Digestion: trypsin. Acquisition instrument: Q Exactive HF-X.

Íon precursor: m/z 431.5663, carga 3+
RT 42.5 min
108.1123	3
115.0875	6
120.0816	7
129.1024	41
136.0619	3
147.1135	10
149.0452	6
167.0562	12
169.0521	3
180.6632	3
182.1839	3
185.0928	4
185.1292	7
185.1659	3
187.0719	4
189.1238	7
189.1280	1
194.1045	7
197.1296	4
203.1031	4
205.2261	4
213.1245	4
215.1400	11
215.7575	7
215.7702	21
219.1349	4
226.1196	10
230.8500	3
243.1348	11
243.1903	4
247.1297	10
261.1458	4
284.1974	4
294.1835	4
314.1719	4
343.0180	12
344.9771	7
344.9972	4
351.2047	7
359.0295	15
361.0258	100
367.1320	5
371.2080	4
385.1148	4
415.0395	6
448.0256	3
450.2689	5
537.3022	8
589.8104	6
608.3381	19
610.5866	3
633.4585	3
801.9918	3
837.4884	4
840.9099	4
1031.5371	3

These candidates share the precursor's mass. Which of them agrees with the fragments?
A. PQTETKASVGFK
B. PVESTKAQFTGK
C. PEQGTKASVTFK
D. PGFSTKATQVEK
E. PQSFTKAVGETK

A, i.e. PQTETKASVGFK. Tally of matched b and y ions: 8 for A, 2 for B, 2 for C, 1 for D and 2 for E.

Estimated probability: 99%
Fragment assignments:
- F immonium, 120.0816
- y1-H2O, 129.1024
- y1, 147.1135
- b2, 226.1196
- y2, 294.1835
- y3, 351.2047
- y4, 450.2689
- y5, 537.3022
- y11-NH3 2+, 589.8104
- y6, 608.3381
- y8, 837.4884